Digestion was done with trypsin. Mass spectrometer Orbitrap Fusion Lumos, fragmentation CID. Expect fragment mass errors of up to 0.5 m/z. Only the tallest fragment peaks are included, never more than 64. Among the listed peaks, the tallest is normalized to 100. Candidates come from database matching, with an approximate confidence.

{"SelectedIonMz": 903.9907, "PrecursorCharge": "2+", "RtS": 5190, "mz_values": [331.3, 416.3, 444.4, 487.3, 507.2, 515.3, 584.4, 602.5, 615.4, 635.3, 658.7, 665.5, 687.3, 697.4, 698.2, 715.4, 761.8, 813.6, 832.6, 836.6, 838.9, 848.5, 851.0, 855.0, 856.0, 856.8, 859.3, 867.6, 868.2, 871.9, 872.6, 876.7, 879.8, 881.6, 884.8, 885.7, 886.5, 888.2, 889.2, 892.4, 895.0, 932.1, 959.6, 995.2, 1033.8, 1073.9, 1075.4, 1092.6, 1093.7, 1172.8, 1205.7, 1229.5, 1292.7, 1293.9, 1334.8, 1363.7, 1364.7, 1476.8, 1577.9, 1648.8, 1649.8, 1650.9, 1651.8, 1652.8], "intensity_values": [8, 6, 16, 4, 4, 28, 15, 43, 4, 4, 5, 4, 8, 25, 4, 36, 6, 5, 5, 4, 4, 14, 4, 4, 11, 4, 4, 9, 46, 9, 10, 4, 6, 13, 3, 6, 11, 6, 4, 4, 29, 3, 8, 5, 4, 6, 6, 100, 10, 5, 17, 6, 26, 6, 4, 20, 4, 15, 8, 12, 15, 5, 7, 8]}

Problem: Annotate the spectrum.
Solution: 331.3 (b1); 416.3 (a2); 444.4 (b2); 487.3 (a3); 507.2 (y5); 515.3 (b3); 584.4 (b4-H2O); 602.5 (b4); 635.3 (y7); 697.4 (b5-H2O); 698.2 (b5-H2O 13C); 715.4 (b5); 848.5 (y10); 895.0 (precursor-H2O²⁺); 959.6 (b7); 1075.4 (y12-NH3); 1092.6 (y12); 1093.7 (y12 13C); 1172.8 (b10); 1205.7 (y13); 1292.7 (y14); 1293.9 (y14 13C); 1363.7 (y15); 1364.7 (y15 13C); 1476.8 (y16)

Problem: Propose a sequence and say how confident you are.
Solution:
1) [TMT6plex]-TLASLPFGGVGASGMGR	99%

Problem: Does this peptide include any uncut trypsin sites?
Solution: There are none.